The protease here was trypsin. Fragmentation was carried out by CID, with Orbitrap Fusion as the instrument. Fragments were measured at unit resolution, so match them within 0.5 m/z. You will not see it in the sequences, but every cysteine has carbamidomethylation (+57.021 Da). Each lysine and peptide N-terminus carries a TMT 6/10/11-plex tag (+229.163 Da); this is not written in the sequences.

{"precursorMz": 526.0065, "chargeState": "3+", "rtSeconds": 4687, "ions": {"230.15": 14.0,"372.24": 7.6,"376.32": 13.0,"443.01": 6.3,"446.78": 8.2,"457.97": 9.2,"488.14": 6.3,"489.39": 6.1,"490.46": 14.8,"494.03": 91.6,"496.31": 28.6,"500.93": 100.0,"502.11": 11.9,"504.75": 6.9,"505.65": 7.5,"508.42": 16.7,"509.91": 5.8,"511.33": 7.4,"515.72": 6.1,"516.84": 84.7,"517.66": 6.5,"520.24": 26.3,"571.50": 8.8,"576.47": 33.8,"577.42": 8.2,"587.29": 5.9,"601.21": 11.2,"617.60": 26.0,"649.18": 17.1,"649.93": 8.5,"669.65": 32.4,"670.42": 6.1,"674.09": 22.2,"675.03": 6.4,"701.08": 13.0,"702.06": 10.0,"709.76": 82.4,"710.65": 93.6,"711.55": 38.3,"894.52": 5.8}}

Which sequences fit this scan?
LKANDSLK
Posterior probability: 98%
Could also be: none in contention

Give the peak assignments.
376.32 → y(1)
489.39 → y(2)
576.47 → y(3)
617.60 → y(7)^2
500.93 → b(5)^2
601.21 → b(7)^2
520.24 → prec-H2O^3
577.42 → y(3)+i

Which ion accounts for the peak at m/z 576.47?
m/z 576.47 is identified as y(3), representing the last 3 residues (SLK), charge 1+.